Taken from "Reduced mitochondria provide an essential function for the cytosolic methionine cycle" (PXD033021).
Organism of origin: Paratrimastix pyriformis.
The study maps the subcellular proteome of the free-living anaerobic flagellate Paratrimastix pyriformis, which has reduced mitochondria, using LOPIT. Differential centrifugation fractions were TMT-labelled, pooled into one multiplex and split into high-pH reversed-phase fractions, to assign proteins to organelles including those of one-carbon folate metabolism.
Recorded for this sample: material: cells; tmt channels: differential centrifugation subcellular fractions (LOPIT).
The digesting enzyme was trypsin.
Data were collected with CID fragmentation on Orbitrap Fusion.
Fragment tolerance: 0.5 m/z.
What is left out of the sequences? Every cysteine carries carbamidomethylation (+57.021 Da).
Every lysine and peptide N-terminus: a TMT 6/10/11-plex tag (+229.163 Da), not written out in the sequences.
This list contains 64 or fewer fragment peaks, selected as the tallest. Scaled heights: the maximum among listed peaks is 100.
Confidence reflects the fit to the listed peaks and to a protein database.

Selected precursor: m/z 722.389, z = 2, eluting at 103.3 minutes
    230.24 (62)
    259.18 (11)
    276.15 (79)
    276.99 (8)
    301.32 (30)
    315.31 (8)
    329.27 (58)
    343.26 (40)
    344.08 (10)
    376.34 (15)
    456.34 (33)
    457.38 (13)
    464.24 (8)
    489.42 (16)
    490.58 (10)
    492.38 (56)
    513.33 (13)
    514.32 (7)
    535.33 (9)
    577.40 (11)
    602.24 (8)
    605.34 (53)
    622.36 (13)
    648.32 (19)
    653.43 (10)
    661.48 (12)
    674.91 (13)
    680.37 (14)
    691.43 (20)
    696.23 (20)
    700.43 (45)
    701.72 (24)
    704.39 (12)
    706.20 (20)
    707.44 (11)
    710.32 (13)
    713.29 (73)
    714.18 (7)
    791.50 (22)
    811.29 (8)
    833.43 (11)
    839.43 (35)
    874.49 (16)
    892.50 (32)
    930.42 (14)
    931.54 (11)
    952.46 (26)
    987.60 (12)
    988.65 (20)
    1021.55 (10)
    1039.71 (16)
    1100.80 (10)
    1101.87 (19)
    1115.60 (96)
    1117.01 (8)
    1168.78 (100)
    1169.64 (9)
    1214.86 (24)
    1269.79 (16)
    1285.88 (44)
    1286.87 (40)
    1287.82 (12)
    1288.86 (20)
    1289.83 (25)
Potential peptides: {"VYLDATFETR": "99%"}
PTMs: only the fixed ones; Molecular formula: C63[13C]4H103N14[15N]O20; Protein: Histidine kinase (PAPYR_703, A0ABQ8UZ95); Organism: Paratrimastix pyriformis; Termini: one end was not made by the enzyme
Ion assignments: 1168.78 [b8]; 1115.60 [y9]; 276.15 [y2]; 713.29 [parent-H2O^2]; 329.27 [b1]; 492.38 [b2]; 605.34 [b3]; 839.43 [y7]; 892.50 [b6]; 301.32 [a1]; 952.46 [y8]; 791.50 [b5]; 1039.71 [b7]; 1269.79 [b9]; 874.49 [b6-H2O]; 259.18 [y2-NH3]; 577.40 [a3]; 653.43 [y5]; 1021.55 [b7-H2O]; 1169.64 [b8 iso1]; 535.33 [y4-NH3]